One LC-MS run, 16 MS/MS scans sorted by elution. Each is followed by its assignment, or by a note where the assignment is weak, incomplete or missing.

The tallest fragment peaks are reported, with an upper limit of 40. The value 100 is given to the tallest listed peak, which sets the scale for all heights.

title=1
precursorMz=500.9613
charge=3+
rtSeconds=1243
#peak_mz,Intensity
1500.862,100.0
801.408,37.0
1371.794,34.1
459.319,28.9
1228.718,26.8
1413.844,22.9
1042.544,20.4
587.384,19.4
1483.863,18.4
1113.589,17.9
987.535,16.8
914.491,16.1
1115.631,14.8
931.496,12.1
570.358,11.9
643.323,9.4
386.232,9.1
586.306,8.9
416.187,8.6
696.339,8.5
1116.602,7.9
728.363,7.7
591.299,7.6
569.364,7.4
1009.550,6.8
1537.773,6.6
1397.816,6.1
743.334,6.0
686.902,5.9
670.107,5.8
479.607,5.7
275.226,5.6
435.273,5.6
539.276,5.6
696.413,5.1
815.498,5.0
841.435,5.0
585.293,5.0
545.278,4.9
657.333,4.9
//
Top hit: no confident match

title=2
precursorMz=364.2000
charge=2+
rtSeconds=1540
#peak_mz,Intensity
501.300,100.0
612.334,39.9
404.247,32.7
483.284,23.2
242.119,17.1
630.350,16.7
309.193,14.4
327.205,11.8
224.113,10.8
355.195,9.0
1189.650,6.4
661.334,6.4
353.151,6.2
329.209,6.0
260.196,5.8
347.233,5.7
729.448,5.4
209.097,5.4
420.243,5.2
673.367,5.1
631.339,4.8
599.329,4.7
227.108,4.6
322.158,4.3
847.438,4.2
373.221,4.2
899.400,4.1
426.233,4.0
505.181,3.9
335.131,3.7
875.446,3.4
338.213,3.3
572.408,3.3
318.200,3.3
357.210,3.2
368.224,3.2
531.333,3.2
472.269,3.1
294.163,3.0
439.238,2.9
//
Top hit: PEPGSIK
Reliability: almost certain, 99%
Intensity explained: 57%
Annotated peaks:
260.196,y_2+
347.233,y_3+
355.195,precursor-H2O++
404.247,y_4+
483.284,y_5-H2O+
501.300,y_5+
612.334,y_6-H2O+
630.350,y_6+

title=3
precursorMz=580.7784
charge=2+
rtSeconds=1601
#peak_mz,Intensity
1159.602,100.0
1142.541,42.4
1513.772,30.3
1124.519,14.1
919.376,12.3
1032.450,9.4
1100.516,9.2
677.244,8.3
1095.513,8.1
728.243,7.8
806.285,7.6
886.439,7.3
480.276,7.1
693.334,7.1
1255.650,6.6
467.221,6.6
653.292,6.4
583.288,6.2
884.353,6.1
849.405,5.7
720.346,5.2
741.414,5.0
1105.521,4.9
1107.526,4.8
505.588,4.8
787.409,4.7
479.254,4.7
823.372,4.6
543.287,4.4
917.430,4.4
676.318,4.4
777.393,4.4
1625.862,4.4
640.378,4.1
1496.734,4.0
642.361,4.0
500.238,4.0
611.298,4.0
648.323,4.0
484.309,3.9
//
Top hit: KLLEGEEYR plus an aluminium ion in place of three protons (+23.958 Da), site not determined
Reliability: about even, 40%
Annotated peaks:
467.221,y_3+
484.309,b_4+
676.318,b_6-H2O+
677.244,y_5+
806.285,y_6+
823.372,b_7+
919.376,y_7+
1032.450,y_8+

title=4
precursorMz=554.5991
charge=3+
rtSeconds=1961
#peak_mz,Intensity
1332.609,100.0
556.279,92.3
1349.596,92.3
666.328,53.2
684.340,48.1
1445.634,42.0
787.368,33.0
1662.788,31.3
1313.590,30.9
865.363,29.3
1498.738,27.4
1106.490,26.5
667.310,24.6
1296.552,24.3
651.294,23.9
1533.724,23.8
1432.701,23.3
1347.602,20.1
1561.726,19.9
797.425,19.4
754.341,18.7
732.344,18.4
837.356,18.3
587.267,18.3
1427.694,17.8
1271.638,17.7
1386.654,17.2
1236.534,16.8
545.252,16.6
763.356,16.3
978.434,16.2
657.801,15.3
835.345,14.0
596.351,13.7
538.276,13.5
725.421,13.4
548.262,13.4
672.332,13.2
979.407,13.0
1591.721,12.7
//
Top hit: AGAISASGPELQGAGHSK with an aluminium ion in place of three protons (+23.958 Da) (unlocalised)
Reliability: about even, 40%
Annotated peaks:
538.276,y_6-H2O+
556.279,y_6+
587.267,y_12-H2O++
666.328,y_7-H2O+
667.310,y_7-NH3+
684.340,y_7+
787.368,y_17-NH3++
797.425,y_8+
865.363,b_10+
978.434,b_11+
1106.490,b_12+
1349.596,y_14+
1445.634,y_15-NH3+
1533.724,y_16+

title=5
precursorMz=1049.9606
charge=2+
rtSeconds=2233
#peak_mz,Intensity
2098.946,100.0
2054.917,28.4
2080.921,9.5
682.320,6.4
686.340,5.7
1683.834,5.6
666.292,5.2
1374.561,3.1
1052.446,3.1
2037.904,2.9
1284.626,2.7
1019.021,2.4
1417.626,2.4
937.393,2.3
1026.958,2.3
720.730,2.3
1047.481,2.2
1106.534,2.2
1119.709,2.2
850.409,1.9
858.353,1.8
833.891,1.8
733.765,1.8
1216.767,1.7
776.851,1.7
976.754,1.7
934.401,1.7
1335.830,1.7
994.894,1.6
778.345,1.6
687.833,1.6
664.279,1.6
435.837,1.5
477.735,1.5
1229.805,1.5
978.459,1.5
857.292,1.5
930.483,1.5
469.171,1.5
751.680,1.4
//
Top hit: GGQGDPAVPAQQPADPSTPER + an aluminium ion in place of three protons (+23.958 Da) (site open)
Reliability: about even, 40%
Annotated peaks:
682.320,b_8+
686.340,y_6+
833.891,y_16-H2O++
850.409,b_10+
978.459,b_11+
1106.534,b_12+
1417.626,y_13+
2098.946,precursor+

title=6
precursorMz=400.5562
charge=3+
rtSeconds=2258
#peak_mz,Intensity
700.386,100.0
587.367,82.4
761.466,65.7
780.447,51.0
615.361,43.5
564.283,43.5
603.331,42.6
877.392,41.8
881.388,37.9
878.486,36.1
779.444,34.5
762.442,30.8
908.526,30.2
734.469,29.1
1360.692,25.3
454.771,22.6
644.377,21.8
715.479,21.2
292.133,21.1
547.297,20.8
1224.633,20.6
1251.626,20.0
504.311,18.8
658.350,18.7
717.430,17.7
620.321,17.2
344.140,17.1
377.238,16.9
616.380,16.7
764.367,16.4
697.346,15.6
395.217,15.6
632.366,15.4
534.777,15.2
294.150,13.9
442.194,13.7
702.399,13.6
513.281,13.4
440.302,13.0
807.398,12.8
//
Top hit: M[Dioxidation]KFTRPLFK
Reliability: less likely, 35%
Annotated peaks:
292.133,b_2+
454.771,y_7++
504.311,y_4+
761.466,y_6+
908.526,y_7+

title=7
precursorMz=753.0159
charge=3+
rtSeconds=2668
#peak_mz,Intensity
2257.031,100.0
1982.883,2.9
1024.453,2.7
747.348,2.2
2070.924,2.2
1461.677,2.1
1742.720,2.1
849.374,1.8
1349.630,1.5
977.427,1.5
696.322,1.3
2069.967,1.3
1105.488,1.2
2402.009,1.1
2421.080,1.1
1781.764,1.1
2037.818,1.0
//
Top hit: SVEDRFDQQKN[Deamidated]DYDQLQK
Reliability: about even, 60%
Runners-up: SVEDRFDQQKNDYDQ[Deamidated]LQK, less likely, 15%; SVEDRFDQQKNDYDQLQ[Deamidated]K, less likely, 15%
These differ only in where the modification sits.
Annotated peaks (first sequence):
696.322,y_11-NH3++
747.348,precursor-NH3+++
849.374,b_7+
977.427,b_8+
1024.453,y_8+
1105.488,b_9+
1982.883,b_16+
2070.924,y_16+
2257.031,precursor+

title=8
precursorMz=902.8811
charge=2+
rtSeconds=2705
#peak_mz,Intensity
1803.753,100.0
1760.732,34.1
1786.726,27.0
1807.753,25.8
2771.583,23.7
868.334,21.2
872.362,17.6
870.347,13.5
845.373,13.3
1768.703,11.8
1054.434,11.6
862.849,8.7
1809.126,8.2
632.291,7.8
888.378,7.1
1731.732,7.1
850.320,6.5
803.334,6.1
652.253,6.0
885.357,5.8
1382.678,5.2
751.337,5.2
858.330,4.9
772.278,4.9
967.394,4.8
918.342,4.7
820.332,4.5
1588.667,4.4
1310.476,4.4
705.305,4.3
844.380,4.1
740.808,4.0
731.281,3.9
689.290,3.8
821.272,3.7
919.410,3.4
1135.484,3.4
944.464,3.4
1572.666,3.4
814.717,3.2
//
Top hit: TDYNASVSVPDSSGPER, carrying an aluminium ion in place of three protons (+23.958 Da) at an undetermined site
Reliability: about even, 40%
Annotated peaks:
632.291,y_6+
652.253,b_6+
820.332,b_8-H2O+
850.320,y_8-H2O+
868.334,y_8+
919.410,b_9-H2O+
967.394,y_9+
1054.434,y_10+
1135.484,y_11-H2O+
1588.667,y_15+

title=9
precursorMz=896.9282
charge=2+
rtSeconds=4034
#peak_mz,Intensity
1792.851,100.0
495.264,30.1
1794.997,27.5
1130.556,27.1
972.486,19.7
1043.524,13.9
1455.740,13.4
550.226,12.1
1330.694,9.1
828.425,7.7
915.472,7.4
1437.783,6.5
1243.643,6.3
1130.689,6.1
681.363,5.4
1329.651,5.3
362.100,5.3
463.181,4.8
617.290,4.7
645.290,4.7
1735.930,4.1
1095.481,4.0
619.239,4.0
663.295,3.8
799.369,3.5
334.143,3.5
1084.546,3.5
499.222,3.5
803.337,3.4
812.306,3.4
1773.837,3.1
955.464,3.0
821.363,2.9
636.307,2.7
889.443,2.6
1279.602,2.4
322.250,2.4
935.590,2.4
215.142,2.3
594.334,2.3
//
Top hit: GLM[Dioxidation]ESISAGSFSVPGGHK
Reliability: highly likely, 85%
Intensity explained: 69%
Annotated peaks:
334.143,b_3+
463.181,b_4+
495.264,y_5+
550.226,b_5+
594.334,y_6+
645.290,b_6-H2O+
663.295,b_6+
681.363,y_7+
821.363,b_8+
828.425,y_8+
915.472,y_9+
955.464,y_10-NH3+
972.486,y_10+
1043.524,y_11+
1130.556,y_12+
1243.643,y_13+
1330.694,y_14+
1792.851,precursor+

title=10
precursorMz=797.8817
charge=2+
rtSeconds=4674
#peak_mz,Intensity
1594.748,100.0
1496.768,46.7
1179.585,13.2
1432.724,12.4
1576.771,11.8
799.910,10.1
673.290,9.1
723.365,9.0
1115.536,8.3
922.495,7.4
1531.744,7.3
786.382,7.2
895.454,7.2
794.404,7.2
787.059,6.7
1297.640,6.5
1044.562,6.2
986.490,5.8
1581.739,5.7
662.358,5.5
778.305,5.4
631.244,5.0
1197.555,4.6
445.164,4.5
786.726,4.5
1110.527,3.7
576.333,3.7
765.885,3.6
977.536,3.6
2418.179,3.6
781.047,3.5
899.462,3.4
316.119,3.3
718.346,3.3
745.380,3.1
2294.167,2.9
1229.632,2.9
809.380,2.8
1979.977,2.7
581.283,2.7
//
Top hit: AKS[Phospho]LESLIYM[Oxidation]STR
Reliability: highly likely, 85%
Intensity explained: 41%
Annotated peaks:
673.290,y_5+
786.382,y_6+
809.380,b_7+
899.462,y_7+
922.495,y_8-CH4SO+
986.490,y_8+
1115.536,y_9+
1297.640,y_11-H3PO4+
1594.748,precursor+

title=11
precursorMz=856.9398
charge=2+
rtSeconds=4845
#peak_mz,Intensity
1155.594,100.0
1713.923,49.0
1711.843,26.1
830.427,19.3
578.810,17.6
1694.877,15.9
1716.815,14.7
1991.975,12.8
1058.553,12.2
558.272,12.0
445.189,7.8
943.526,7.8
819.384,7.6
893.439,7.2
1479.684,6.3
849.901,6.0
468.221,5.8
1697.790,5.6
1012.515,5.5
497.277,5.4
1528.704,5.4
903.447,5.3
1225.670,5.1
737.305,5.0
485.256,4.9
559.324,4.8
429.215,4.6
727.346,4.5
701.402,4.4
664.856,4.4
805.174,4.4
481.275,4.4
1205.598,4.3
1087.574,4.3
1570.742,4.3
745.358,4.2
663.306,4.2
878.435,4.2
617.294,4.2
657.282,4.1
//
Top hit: VDIETPN[Deamidated]LEGTLTGPR
Reliability: highly likely, 90%
Intensity explained: 36%
Annotated peaks:
558.272,b_5+
701.402,y_7+
830.427,y_8+
943.526,y_9+
1058.553,y_10+
1155.594,y_11+

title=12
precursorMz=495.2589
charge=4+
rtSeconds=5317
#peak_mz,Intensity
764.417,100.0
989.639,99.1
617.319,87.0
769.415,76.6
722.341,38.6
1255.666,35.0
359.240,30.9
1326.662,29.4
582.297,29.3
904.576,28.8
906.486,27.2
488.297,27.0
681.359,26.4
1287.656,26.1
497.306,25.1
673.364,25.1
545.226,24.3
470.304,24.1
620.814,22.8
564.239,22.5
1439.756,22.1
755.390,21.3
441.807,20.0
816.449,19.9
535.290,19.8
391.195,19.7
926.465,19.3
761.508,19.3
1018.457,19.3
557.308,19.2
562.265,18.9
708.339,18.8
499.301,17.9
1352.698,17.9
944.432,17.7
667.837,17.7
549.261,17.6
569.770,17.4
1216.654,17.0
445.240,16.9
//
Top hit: unknown

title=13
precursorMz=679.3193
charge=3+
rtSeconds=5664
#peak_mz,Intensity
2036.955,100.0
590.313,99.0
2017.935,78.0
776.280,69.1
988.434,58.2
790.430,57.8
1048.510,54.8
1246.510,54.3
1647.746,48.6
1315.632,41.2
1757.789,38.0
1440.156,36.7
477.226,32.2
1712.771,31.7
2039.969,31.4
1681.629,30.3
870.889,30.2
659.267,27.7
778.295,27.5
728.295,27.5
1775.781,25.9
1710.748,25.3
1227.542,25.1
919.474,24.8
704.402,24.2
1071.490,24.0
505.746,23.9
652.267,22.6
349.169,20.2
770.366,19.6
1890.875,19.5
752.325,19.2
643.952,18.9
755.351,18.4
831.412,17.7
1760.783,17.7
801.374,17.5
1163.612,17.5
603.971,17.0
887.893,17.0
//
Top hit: FLESQM[Oxidation]VIEESILQSDK + an aluminium ion in place of three protons (+23.958 Da) (site open)
Reliability: highly likely, 90%
Annotated peaks:
349.169,y_3+
477.226,y_4+
590.313,y_5+
776.280,b_6+
790.430,y_7+
919.474,y_8+
988.434,b_8+
1048.510,y_9+
1246.510,b_10+
1757.789,b_15-NH3+
1775.781,y_15+

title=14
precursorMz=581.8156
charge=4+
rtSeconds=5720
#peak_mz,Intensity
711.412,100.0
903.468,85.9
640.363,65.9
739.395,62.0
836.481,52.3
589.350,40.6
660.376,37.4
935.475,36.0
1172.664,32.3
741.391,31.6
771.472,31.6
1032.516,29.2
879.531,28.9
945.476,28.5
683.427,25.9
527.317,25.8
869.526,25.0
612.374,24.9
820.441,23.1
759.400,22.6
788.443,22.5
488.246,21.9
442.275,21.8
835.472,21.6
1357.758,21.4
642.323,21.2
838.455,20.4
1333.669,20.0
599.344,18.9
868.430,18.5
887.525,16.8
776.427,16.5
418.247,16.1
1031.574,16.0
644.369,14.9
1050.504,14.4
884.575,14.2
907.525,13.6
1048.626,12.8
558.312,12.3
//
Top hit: VDIKAPDVEGQGLDW[Oxidation]SLKIPK
Reliability: less likely, 30%
Annotated peaks:
527.317,b_5+
739.395,b_7+
820.441,b_8-H2O+
838.455,b_8+
869.526,y_7-H2O+
887.525,y_7+
1032.516,b_19-NH3++
1172.664,y_10+
1357.758,y_12+

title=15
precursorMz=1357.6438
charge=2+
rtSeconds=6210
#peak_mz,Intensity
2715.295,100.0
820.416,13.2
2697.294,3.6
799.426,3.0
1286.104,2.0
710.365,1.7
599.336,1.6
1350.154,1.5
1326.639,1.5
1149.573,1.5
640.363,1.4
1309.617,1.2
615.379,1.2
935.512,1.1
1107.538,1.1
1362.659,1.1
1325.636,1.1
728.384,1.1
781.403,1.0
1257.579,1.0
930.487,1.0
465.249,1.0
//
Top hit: VTN[Deamidated]GELLAQYM[Oxidation]ADAASELGPTTPYGK
Reliability: about even, 50%
Annotated peaks:
710.365,b_7-H2O+
728.384,b_7+
781.403,b_8-H2O+
799.426,b_8+
820.416,y_8+
1149.573,y_11+
1257.579,y_24++
1325.636,precursor-CH4SO++

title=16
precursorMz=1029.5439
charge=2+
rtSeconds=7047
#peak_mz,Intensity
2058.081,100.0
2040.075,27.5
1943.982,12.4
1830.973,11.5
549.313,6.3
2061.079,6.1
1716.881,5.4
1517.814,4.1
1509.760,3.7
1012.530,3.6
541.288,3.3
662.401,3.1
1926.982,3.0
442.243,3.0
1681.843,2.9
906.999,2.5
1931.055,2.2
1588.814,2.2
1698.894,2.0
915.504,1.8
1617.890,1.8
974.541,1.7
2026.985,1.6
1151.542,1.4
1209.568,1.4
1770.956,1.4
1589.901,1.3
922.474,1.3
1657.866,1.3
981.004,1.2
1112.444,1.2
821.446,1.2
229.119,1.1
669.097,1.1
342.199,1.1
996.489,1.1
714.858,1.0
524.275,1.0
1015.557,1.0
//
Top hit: VELQAKAD[Dehydrated]TLTDEINFLR
Reliability: less likely, 10%
Runners-up: VELQAKADT[Dehydrated]LTDEINFLR, less likely, 10%; VELQAKADTLT[Dehydrated]DEINFLR, less likely, 10%; VELQAKADTLTD[Dehydrated]EINFLR, less likely, 5%
These differ only in where the modification sits.
Annotated peaks (first sequence):
229.119,b_2+
342.199,b_3+
524.275,b_5-NH3+
541.288,b_5+
549.313,y_4+
662.401,y_5+
915.504,y_16++
1509.760,b_14+
1517.814,y_13+
1588.814,y_14+
1698.894,y_15-H2O+
1716.881,y_15+
2058.081,precursor+

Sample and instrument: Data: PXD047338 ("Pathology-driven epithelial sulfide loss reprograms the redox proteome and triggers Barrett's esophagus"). Origin (species): Homo sapiens. The sample: material: esophageal biopsy. The enzyme used for digestion was trypsin. Instrument for these spectra: timsTOF Pro 2.